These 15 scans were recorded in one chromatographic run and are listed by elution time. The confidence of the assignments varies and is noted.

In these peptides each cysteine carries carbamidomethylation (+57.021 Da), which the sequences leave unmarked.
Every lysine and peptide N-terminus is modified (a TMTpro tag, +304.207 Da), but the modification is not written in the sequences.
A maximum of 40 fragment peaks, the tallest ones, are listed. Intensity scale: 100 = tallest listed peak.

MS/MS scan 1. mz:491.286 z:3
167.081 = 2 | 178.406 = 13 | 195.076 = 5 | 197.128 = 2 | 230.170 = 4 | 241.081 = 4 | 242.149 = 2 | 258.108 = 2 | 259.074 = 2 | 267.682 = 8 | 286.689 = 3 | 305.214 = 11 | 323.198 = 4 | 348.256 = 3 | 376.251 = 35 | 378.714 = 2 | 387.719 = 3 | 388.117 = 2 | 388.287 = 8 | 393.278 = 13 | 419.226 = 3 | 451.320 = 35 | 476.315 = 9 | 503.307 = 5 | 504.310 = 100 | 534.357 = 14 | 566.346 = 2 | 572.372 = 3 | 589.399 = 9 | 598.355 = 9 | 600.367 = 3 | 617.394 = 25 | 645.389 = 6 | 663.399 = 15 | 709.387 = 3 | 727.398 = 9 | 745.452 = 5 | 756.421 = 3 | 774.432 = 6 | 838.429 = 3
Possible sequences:
1. AQLQEM[Oxidation]K | likely
2. AQIQEM[Oxidation]K | unlikely
I/L variants: identical fragment masses.
Observed mass: 1470.836 Da
Fragment assignments for the first candidate: 242.149: internal QL, 258.108: internal QE, 305.214: cleaved tag, 348.256: a1+, 376.251: b1+, 419.226: y4-H2O++, 451.320: y1+, 476.315: a2+, 504.310: b2+, 534.357: y2-CH4SO+, 589.399: a3+, 598.355: y2+, 600.367: b3-NH3+, 617.394: b3+, 663.399: y3-CH4SO+, 709.387: y3-H2O+, 727.398: y3+, 745.452: b4+, 838.429: y4-NH3+

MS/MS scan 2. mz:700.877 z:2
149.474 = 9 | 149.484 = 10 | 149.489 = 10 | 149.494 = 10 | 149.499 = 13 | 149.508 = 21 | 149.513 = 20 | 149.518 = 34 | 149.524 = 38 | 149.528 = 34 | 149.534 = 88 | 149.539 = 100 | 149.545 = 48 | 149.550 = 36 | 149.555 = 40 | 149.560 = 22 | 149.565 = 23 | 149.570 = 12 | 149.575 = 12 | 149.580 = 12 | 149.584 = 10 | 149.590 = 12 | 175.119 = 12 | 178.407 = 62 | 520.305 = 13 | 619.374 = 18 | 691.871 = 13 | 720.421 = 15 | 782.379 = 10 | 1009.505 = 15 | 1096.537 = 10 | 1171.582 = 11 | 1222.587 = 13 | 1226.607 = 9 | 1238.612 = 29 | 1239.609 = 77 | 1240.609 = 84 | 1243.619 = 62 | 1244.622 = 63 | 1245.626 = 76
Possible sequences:
1. SGAVTFSSQGR | probable
Formula: C53[13C]7H98N16[15N]2O20
Protein: WD repeat and HMG-box DNA-binding protein 1 (WDHD1, O75717)
Observed mass: 1399.739 Da
Fragment assignments: 175.119: y1+, 520.305: b3+, 619.374: b4+, 691.871: precursor-H2O++, 720.421: b5+, 782.379: y7+, 1009.505: y10+

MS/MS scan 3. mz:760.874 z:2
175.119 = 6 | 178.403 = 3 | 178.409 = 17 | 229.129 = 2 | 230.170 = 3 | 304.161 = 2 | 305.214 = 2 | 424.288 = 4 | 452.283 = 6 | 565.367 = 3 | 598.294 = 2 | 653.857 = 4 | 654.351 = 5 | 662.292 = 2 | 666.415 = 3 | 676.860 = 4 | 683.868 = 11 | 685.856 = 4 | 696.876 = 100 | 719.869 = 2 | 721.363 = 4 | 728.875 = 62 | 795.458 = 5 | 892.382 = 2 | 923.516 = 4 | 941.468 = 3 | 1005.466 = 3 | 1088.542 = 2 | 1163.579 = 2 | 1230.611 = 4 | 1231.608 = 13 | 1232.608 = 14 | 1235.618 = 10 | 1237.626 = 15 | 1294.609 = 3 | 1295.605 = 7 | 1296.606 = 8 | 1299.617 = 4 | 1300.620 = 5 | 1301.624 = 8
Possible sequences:
1. FLTEQM[Oxidation]M[Oxidation]ER | probable
Formula: C58[13C]7H106N14[15N]2O21S2
Protein: Cohesin subunit SA-1 (STAG1, Q8WVM7)
Observed mass: 1519.733 Da
Fragment assignments: 175.119: y1+, 304.161: y2+, 305.214: cleaved tag, 424.288: a1+, 452.283: b1+, 565.367: b2+, 662.292: y5-CH4SO+, 666.415: b3+, 728.875: precursor-CH4SO++, 795.458: b4+, 892.382: y7-CH4SO+, 923.516: b5+, 1005.466: y8-CH4SO+

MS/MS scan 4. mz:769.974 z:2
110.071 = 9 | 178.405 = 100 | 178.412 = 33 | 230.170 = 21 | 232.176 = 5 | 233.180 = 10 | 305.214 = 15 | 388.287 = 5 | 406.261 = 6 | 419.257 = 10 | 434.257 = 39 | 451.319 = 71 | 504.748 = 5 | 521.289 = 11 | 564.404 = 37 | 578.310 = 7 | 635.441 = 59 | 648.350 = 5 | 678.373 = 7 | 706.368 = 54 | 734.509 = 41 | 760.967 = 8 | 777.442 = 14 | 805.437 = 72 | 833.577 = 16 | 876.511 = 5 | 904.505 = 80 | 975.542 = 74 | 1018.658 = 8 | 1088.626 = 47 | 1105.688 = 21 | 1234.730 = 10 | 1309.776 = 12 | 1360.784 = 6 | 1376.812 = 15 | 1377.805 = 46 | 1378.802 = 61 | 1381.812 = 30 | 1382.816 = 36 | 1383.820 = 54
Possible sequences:
1. ESGQVVAIK | confident
Formula: C56[13C]14H121N13[15N]4O20
Protein: Serine/threonine-protein kinase 3 (STK3, Q13188)
Observed mass: 1537.933 Da
Fragment assignments: 305.214: cleaved tag, 406.261: a1+, 434.257: b1+, 451.319: y1+, 521.289: b2+, 564.404: y2+, 578.310: b3+, 635.441: y3+, 678.373: a4+, 706.368: b4+, 734.509: y4+, 760.967: precursor-H2O++, 777.442: a5+, 805.437: b5+, 833.577: y5+, 876.511: a6+, 904.505: b6+, 975.542: b7+, 1018.658: y7+, 1088.626: b8+, 1105.688: y8+

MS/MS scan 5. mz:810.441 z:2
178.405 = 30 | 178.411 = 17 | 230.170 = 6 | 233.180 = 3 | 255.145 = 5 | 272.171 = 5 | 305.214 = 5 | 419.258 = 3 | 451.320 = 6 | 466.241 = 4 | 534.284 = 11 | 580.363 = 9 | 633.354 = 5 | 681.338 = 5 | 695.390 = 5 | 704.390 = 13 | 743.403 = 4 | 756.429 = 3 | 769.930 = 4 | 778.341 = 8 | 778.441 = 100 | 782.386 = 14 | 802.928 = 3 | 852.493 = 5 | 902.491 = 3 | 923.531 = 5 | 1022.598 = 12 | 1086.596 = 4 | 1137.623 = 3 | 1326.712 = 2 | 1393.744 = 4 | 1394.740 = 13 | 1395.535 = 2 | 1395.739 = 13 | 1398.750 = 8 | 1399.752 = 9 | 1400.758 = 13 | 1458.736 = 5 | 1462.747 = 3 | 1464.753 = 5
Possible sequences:
1. NDVAPTLM[Oxidation]SVPR | probable
Formula: C63[13C]7H119N17[15N]2O22S
Protein: Cadherin-1 (CDH1, P12830)
Observed mass: 1618.867 Da
Fragment assignments: 255.145: y2-NH3+, 272.171: y2+, 305.214: cleaved tag, 419.258: b1+, 534.284: b2+, 633.354: b3+, 704.390: b4+, 778.441: precursor-CH4SO++, 852.493: y8-CH4SO+, 902.491: b6+, 923.531: y9-CH4SO+, 1022.598: y10-CH4SO+, 1086.596: y10+, 1137.623: y11-CH4SO+

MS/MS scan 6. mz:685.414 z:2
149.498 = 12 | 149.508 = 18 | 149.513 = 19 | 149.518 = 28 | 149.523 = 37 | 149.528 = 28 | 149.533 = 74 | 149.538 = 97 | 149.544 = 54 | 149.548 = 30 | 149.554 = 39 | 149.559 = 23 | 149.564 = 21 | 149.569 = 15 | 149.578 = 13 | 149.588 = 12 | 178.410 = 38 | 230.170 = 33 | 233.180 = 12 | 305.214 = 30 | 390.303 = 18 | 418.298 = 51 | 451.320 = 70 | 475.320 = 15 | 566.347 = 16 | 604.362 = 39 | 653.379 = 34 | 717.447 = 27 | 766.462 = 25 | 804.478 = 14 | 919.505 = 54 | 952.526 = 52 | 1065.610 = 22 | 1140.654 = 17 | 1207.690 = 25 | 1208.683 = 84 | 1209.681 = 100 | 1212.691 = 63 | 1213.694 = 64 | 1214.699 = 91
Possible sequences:
1. LGELSDK | confident
Formula: C48[13C]14H106N10[15N]4O19
Protein: Clathrin interactor 1 (CLINT1, Q14677)
Observed mass: 1368.813 Da
Fragment assignments: 305.214: cleaved tag, 390.303: a1+, 418.298: b1+, 451.320: y1+, 475.320: b2+, 566.347: y2+, 604.362: b3+, 653.379: y3+, 717.447: b4+, 766.462: y4+, 804.478: b5+, 919.505: b6+, 952.526: y6+

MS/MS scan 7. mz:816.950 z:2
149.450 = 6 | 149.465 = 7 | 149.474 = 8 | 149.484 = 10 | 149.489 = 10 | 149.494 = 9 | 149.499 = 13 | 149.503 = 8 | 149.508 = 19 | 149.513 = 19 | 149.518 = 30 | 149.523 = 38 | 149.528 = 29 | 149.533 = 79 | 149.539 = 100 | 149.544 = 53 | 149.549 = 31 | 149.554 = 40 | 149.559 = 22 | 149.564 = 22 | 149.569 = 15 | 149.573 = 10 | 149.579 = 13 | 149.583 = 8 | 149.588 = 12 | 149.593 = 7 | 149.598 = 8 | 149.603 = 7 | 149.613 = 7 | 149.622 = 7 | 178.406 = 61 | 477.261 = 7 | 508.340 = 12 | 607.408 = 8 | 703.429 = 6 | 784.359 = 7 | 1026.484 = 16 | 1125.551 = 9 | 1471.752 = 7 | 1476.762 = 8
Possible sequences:
1. GDFCIEVGK | probable
Formula: C60[13C]14H119N13[15N]4O21S
Protein: Nucleoside diphosphate kinase 3 (NME3, Q13232)
Observed mass: 1631.885 Da
Fragment assignments: 477.261: b2+, 508.340: y2+, 607.408: y3+, 784.359: b4+, 1026.484: b6+, 1125.551: b7+

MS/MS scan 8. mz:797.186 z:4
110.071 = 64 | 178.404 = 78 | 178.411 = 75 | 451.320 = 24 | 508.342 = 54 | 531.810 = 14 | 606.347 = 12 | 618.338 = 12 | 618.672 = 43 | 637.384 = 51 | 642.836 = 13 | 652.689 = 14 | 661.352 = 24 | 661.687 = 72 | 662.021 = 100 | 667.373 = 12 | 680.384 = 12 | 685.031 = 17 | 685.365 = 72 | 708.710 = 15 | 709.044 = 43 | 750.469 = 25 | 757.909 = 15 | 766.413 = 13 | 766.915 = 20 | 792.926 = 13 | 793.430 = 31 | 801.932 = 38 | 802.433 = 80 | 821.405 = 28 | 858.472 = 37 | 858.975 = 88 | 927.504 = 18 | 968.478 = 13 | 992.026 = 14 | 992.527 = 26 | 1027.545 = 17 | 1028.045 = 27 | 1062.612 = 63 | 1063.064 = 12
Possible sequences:
1. ERPQPVQAFSSALHEAAPSQLEGK | probable
Formula: C128[13C]14H227N35[15N]4O43
Protein: Uncharacterized protein C1orf198 (C1orf198, Q9H425)
Observed mass: 3184.715 Da
Fragment assignments: 110.071: imm. H, 451.320: y1+, 508.342: y2+, 531.810: y7++, 618.338: b14+++, 637.384: y3+, 661.352: b15+++, 667.373: y10++, 685.031: b16+++, 708.710: b17+++, 750.469: y4+, 766.413: b11++, 766.915: b11++ isotope, 792.926: precursor-NH3++++, 801.932: b12++, 858.472: b13++, 1062.612: y7+

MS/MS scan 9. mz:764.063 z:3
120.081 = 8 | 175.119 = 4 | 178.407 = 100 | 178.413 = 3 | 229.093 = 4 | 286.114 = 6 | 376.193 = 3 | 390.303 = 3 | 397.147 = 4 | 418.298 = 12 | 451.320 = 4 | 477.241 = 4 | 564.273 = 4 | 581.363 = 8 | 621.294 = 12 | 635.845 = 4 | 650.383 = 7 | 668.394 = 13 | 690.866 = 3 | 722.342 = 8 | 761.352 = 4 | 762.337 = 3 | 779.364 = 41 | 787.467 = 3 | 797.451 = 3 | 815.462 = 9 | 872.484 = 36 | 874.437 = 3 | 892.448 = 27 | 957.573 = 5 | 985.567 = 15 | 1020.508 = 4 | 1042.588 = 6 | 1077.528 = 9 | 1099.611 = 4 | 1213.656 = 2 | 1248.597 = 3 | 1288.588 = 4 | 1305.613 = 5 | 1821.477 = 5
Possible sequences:
1. IYSFGLGGNGQLGTGSTSNR | confident
Formula: C92[13C]7H157N27[15N]2O33
Protein: Probable E3 ubiquitin-protein ligase HERC4 (HERC4, Q5GLZ8)
Observed mass: 2289.167 Da
Fragment assignments: 120.081: imm. F, 175.119: y1+, 229.093: internal GGN, 286.114: internal GGNG, 376.193: y3+, 390.303: a1+, 418.298: b1+, 477.241: y4+, 564.273: y5+, 581.363: b2+, 621.294: y6+, 650.383: b3-H2O+, 668.394: b3+, 722.342: y7+, 761.352: y8-H2O+, 762.337: y8-NH3+, 779.364: y8+, 787.467: a4+, 797.451: b4-H2O+, 815.462: b4+, 872.484: b5+, 874.437: y9-H2O+, 892.448: y9+, 957.573: a6+, 985.567: b6+, 1020.508: y10+, 1042.588: b7+, 1077.528: y11+, 1099.611: b8+, 1213.656: b9+, 1248.597: y13+, 1288.588: y14-NH3+, 1305.613: y14+

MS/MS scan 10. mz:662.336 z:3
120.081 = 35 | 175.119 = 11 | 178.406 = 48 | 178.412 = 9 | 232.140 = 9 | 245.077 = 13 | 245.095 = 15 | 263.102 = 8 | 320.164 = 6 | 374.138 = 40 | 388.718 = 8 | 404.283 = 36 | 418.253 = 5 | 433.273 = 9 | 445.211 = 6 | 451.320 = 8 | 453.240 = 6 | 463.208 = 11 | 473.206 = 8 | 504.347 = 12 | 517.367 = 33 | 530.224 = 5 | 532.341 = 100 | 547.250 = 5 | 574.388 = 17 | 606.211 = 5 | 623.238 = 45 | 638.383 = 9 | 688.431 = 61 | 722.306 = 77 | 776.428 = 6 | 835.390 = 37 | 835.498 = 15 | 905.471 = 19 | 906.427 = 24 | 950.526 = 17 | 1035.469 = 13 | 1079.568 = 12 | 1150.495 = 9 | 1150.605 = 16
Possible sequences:
1. VLGNFDEAIVCCQR | confident
Formula: C78[13C]7H138N22[15N]2O26S2
Protein: G-protein-signaling modulator 2 (GPSM2, P81274)
Observed mass: 1983.986 Da
Fragment assignments: 120.081: imm. F, 175.119: y1+, 245.077: internal DE, 263.102: internal FD, 404.283: b1+, 463.208: y3+, 517.367: b2+, 574.388: b3+, 606.211: y4-NH3+, 623.238: y4+, 688.431: b4+, 722.306: y5+, 835.390: y6+, 835.498: b5+, 906.427: y7+, 950.526: b6+, 1035.469: y8+, 1079.568: b7+, 1150.495: y9+, 1150.605: b8+

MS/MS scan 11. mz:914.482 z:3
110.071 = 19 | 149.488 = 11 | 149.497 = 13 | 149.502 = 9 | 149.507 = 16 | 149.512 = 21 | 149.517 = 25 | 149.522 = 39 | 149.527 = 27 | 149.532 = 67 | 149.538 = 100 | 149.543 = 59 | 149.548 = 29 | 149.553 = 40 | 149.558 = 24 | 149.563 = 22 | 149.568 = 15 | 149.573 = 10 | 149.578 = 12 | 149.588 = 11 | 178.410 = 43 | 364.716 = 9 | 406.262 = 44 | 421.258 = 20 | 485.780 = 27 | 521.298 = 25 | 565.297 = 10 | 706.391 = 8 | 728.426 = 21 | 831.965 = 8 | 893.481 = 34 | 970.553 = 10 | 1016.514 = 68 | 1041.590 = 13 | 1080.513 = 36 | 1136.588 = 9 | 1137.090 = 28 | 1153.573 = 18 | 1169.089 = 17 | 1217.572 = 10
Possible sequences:
1. TPPQLEALQELHPYM[Oxidation]EGAQLR | probable
Formula: C115[13C]7H194N30[15N]2O37S
Protein: Nucleolar pre-ribosomal-associated protein 1 (URB1, O60287)
Observed mass: 2740.424 Da
Fragment assignments: 110.071: imm. H, 406.262: b1+, 728.426: b4+, 970.553: b6+, 1016.514: y9-CH4SO+, 1041.590: b7+, 1080.513: y9+, 1153.573: y10-CH4SO+, 1217.572: y10+

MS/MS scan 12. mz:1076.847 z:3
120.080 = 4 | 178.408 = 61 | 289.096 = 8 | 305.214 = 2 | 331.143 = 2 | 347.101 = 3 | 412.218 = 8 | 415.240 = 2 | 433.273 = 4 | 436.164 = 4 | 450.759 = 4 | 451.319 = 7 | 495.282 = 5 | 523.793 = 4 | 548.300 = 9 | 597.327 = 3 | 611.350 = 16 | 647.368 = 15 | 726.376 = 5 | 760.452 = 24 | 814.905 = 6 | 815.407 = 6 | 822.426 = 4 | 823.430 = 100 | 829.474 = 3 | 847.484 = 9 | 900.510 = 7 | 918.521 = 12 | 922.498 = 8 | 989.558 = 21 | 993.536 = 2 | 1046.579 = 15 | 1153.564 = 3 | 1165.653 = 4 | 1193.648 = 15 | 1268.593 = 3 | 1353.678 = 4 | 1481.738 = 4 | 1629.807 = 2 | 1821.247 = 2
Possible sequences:
1. QDVISAAGFCQFSSSADCAVPDCK | confident
Formula: C124[13C]14H216N32[15N]4O46S3
Protein: Zinc finger protein castor homolog 1 (CASZ1, Q86V15)
Observed mass: 3227.519 Da
Fragment assignments: 120.080: imm. F, 289.096: internal CQ, 305.214: cleaved tag, 331.143: internal CAV, 347.101: internal ADC, 412.218: y4++, 433.273: b1+, 436.164: internal FCQ, 451.319: y1+, 548.300: b2+, 611.350: y2+, 647.368: b3+, 726.376: y3+, 760.452: b4+, 823.430: y4+, 829.474: b5-H2O+, 847.484: b5+, 900.510: b6-H2O+, 918.521: b6+, 922.498: y5+, 989.558: b7+, 993.536: y6+, 1046.579: b8+, 1153.564: y7+, 1165.653: a9+, 1193.648: b9+, 1268.593: y8+, 1353.678: b10+, 1481.738: b11+

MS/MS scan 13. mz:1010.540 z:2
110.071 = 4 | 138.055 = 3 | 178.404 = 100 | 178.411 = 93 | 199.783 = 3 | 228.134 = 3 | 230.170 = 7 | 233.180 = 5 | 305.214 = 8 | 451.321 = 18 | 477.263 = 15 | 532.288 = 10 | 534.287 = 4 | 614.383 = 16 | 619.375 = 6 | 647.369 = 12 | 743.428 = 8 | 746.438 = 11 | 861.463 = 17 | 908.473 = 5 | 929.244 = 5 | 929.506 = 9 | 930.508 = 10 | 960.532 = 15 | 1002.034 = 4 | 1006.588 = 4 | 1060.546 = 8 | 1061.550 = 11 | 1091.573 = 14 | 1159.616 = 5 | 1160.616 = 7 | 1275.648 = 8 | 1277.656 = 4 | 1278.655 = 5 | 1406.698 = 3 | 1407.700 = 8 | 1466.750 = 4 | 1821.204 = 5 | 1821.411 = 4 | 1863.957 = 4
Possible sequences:
1. GDGLVDVMWEYK | confident
Formula: C80[13C]14H144N16[15N]4O26S
Protein: CD2 antigen cytoplasmic tail-binding protein 2 (CD2BP2, O95400)
Observed mass: 2019.065 Da
Fragment assignments: 305.214: cleaved tag, 451.321: y1+, 477.263: b2+, 534.287: b3+, 614.383: y2+, 619.375: a4+, 647.369: b4+, 743.428: y3+, 746.438: b5+, 861.463: b6+, 929.506: y4+, 930.508: y4+ isotope, 960.532: b7+, 1002.034: precursor-NH3++, 1060.546: y5+, 1091.573: b8+, 1159.616: y6+, 1160.616: y6+ isotope, 1277.656: b9+, 1278.655: b9+ isotope, 1406.698: b10+

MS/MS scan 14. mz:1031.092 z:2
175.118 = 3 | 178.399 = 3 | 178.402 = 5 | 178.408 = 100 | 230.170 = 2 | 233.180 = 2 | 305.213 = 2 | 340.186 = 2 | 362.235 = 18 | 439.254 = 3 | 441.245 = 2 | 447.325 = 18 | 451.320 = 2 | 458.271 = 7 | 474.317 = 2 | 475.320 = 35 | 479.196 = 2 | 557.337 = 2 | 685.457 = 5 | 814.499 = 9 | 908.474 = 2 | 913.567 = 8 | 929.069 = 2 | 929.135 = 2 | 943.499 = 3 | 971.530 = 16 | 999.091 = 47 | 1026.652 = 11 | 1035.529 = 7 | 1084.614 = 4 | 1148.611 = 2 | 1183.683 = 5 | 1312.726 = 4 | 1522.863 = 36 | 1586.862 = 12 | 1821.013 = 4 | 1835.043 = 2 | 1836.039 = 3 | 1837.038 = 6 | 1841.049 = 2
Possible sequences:
1. GIPIEVIPM[Oxidation]AYVPVSR | confident
Formula: C89[13C]7H158N20[15N]2O25S
Protein: Ribose-5-phosphate isomerase (RPIA, P49247)
Observed mass: 2060.169 Da
Fragment assignments: 175.118: y1+, 305.213: cleaved tag, 340.186: internal PIE, 362.235: b1+, 439.254: internal PIEV, 441.245: y4-NH3+, 447.325: a2+, 458.271: y4+, 475.320: b2+, 479.196: internal PM[Oxidation]AY, 557.337: y5+, 685.457: b4+, 814.499: b5+, 913.567: b6+, 971.530: y9-CH4SO+, 999.091: precursor-CH4SO++, 1026.652: b7+, 1035.529: y9+, 1084.614: y10-CH4SO+, 1148.611: y10+, 1183.683: y11-CH4SO+, 1312.726: y12-CH4SO+, 1522.863: y14-CH4SO+, 1586.862: y14+

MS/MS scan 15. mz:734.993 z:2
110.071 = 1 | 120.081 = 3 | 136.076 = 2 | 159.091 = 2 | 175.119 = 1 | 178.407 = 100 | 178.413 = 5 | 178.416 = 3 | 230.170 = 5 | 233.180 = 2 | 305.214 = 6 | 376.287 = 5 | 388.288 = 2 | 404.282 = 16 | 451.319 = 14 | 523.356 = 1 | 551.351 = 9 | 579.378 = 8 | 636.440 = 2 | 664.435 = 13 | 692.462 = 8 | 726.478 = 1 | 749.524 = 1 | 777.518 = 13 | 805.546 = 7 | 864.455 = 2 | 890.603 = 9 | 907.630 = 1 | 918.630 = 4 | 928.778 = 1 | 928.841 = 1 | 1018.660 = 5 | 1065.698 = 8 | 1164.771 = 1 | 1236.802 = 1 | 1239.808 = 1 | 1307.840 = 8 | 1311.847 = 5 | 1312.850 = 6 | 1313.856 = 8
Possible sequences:
1. VFLLLQK | confident
Formula: C59[13C]14H123N11[15N]4O15
Protein: Cyclin-dependent kinase 19 (CDK19, Q9BWU1)
Observed mass: 1467.971 Da
Fragment assignments: 120.081: imm. F, 305.214: cleaved tag, 376.287: a1+, 404.282: b1+, 451.319: y1+, 523.356: a2+, 551.351: b2+, 579.378: y2+, 636.440: a3+, 664.435: b3+, 692.462: y3+, 726.478: precursor-NH3++, 749.524: a4+, 777.518: b4+, 805.546: y4+, 890.603: b5+, 918.630: y5+, 1018.660: b6+, 1065.698: y6+

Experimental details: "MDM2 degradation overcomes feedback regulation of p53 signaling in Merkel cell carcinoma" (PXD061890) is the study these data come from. Species: Homo sapiens. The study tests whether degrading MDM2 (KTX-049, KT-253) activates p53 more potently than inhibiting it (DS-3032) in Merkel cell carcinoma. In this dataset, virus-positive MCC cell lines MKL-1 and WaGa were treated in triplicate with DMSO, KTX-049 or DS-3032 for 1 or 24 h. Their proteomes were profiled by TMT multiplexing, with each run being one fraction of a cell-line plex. Enzyme: trypsin. Run on Orbitrap Fusion Lumos, fragmented with HCD.